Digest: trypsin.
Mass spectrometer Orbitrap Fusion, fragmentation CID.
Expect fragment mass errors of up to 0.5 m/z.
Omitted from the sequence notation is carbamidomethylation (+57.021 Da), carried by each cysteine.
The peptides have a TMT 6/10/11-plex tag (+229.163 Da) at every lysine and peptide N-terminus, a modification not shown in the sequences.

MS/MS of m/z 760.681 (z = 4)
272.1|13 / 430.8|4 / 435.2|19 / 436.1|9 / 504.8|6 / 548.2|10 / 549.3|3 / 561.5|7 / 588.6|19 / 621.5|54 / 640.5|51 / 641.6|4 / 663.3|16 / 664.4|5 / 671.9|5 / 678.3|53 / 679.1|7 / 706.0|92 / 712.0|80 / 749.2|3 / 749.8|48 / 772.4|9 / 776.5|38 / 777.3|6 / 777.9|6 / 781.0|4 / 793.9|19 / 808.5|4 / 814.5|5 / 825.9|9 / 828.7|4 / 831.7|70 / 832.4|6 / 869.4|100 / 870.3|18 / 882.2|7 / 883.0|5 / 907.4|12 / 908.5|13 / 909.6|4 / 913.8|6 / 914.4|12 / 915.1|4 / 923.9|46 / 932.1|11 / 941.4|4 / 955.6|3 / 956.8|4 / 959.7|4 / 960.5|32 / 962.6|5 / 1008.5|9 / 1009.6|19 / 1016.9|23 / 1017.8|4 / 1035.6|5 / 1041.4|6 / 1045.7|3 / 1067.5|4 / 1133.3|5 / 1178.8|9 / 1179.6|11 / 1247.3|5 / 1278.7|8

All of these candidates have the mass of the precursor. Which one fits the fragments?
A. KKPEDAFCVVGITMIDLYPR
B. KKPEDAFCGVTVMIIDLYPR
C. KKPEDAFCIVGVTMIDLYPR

Which one? A, KKPEDAFCVVGITMIDLYPR.

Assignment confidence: almost certain, 99%
Assignments: 272.1 y2, 435.2 y3, 504.8 y8^2+, 548.2 y4, 549.3 y4 iso1, 621.5 b10^3+, 640.5 b11^3+, 663.3 y5, 664.4 y5 iso1, 678.3 b12^3+, 712.0 b13^3+, 776.5 y6, 831.7 b16^3+, 832.4 b8^2+, 907.4 y7, 923.9 b18^3+, 960.5 b11^2+, 1008.5 y8, 1016.9 b12^2+